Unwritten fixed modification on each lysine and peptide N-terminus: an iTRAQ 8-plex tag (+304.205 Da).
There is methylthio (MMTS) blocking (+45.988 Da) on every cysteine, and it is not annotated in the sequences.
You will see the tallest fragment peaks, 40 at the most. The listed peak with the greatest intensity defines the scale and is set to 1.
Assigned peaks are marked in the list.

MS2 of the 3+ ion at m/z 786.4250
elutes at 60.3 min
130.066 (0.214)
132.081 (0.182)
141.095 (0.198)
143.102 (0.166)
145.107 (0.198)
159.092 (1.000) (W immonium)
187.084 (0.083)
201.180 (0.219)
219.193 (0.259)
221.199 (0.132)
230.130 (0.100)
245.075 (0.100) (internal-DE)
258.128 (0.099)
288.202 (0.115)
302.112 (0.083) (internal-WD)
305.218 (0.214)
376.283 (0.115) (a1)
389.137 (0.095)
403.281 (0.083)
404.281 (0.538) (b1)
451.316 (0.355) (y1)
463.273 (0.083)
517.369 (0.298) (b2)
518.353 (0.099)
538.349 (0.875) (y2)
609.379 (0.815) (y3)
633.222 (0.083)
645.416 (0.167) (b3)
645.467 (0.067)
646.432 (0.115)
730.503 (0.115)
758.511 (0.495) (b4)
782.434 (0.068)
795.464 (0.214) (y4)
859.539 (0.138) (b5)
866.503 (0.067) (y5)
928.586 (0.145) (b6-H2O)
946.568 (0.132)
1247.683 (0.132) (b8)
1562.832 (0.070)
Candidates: {"VLQLTSWDEDAWASK": "99%"}
Formula: C93[13C]14H165N25[15N]2O32 | Monoisotopic mass: 2356.2524 Da | Error: +0.3 ppm | Intensity explained: 63% | Cleavages seen: 11 of 14 | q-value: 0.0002 | Source protein: Vinculin (VCL, P18206) | Position in protein: 247-261 | Taxon: Homo sapiens

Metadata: The biological source of the sample is Homo sapiens. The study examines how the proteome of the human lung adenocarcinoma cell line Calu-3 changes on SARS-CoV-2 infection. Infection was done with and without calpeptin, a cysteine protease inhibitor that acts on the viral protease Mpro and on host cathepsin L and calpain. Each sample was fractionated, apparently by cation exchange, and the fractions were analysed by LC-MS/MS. Conditions of this sample: strain: Calu-3; material: cells. Proteins were cut into peptides with trypsin. Spectra were acquired on TripleTOF 5600.